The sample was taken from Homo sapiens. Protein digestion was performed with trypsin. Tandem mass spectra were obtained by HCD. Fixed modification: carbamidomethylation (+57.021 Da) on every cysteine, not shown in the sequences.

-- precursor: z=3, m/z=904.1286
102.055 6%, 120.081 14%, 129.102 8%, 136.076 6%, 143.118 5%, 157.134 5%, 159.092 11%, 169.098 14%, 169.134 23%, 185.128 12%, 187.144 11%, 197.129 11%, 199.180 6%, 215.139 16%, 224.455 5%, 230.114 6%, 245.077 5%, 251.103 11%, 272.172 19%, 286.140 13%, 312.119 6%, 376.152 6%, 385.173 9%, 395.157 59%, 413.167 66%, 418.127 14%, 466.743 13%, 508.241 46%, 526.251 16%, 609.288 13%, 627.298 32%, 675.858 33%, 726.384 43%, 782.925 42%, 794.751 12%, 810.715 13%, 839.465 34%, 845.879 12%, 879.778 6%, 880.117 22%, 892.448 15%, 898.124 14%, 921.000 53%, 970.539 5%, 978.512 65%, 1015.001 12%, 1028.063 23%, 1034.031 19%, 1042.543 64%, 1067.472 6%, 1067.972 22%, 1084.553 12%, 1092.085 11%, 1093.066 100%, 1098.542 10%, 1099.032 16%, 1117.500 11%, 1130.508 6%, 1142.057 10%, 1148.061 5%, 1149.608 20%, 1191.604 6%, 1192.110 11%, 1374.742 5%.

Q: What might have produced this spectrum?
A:
* [-17.0265]-QAETLTQDYIITPHALPMFREPR (99%)

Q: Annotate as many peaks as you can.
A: Imm-E = 102.055 | Imm-F = 120.081 | Imm-Y = 136.076 | internal AL-CO = 157.134 | internal AL = 185.128 | internal TL-CO = 187.144 | internal TL-H2O = 197.129 | internal TL = 215.139 | internal TQ = 230.114 | y2 = 272.172 | b3 = 312.119 | a4 = 385.173 | b4-H2O = 395.157 | b4 = 413.167 | y7++ = 466.743 | b5-H2O = 508.241 | b5 = 526.251 | b6-H2O = 609.288 | b6 = 627.298 | y11++ = 675.858 | y12++ = 726.384 | y13++ = 782.925 | y14++ = 839.465 | prec-H2O+++ = 898.124 | y15++ = 921.000 | y16++ = 978.512 | y17-NH3++ = 1034.031 | y17++ = 1042.543 | y18-NH3++ = 1084.553 | y18++ = 1093.066 | y19++ = 1149.608

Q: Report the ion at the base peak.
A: Assignment for m/z 1093.066: y18++, i.e. the last 18 residues (TQDYIITPHALPMFREPR), charge 2+.

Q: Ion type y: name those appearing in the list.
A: y2, y7, y11, y12, y13, y14, y15, y16, y17, y18 and y19.

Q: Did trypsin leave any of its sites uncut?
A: The count is 1, after R20.